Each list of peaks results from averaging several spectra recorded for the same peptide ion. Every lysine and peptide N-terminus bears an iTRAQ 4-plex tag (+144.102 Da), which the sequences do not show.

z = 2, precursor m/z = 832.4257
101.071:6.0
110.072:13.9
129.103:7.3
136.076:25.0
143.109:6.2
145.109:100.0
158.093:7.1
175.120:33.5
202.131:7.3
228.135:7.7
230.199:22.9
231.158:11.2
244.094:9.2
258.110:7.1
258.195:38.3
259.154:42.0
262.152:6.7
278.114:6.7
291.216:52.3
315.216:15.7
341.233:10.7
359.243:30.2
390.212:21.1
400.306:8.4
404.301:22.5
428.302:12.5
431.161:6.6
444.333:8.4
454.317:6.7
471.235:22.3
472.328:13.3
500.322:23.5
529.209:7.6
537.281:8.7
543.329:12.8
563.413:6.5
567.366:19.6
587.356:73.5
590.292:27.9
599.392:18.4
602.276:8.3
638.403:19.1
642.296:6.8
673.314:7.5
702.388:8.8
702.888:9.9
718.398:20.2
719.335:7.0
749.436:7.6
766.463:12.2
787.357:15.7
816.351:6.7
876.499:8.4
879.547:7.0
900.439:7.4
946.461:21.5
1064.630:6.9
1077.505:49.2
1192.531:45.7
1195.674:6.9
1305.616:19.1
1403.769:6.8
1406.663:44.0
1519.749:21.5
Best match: ITIDMINEAEQSR
Reliability: secure
Modified residues: only the fixed ones; Elemental formula: C66[13C]3H118N19[15N]O25S; Explained intensity: 55%; Cleavages seen: 10 of 12; Stretches of unproven order: I6-N7, A9-E10
Interpreted peaks: 101.071 Q immonium, 145.109 cleaved tag, 158.093 y1-17, 175.120 y1, 228.135 internal-IN, 230.199 a1, 244.094 internal-NE, 258.110 internal-EQ, 258.195 b1, 262.152 y2, 341.233 b2-18, 359.243 b2, 390.212 y3, 444.333 a3, 454.317 b3-18, 472.328 b3, 587.356 b4, 590.292 y5, 718.398 b5, 719.335 y6, 816.351 y7-17, 946.461 y8, 1077.505 y9, 1192.531 y10, 1305.616 y11, 1406.663 y12

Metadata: Taxonomy: Plasmodium falciparum. Fragmented using HCD.